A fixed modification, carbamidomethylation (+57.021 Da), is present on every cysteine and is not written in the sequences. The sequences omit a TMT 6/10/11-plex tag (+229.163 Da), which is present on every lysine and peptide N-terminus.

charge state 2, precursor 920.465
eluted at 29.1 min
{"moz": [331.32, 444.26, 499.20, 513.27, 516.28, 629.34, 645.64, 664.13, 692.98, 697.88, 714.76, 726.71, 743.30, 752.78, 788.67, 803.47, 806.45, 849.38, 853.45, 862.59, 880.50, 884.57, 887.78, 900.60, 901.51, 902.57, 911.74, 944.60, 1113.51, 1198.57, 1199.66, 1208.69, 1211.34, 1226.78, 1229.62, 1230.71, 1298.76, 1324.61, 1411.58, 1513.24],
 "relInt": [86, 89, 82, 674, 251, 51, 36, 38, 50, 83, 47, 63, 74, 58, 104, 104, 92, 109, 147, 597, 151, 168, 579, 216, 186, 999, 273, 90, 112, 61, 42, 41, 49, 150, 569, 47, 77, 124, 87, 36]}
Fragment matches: 516.28 is y4, 629.34 is y5, 743.30 is y6, 944.60 is y8, 1229.62 is y11, 331.32 is b1, 444.26 is b2, 1324.61 is b10, 499.20 is y4-NH3, 1298.76 is y12-H3PO4, 1411.58 is y13-H3PO4, 513.27 is b3-H3PO4, 1113.51 is b9-H3PO4, 1226.78 is b10-H3PO4, 911.74 is precursor-H2O²⁺, 1230.71 is y11 isotope
ID: TIS[Phospho]PSTSNNIPLMR
Confidence in the match: high, 98%
Competing matches: -
Elemental formula: C72[13C]4H132N20[15N]O27PS | Calculated mass: 1838.9164 Da | Matched intensity: 41% | Backbone bonds with an ion: 7 of 13 | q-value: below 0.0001 | Measured neutral mass: 1838.915 Da

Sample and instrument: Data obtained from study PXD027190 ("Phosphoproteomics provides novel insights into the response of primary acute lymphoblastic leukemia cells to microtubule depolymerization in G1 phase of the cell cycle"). Material from Homo sapiens was analysed. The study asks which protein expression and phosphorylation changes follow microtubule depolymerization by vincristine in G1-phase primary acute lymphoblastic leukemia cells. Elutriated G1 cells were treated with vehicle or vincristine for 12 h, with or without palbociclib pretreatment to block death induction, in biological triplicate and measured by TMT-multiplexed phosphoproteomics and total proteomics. Recorded for this sample: strain: ALL-5 primary acute lymphoblastic leukemia cells; material: cells (G1 phase, elutriated); health: acute lymphoblastic leukemia; medium: Iscove's Modified Dulbecco's Medium with supplements; extract: phosphopeptide enriched (TiO2 and Fe-NTA). The proteins had been digested by trypsin. MS instrument: Orbitrap Fusion Lumos. Fragment masses are of low resolution, good to about 0.5 m/z.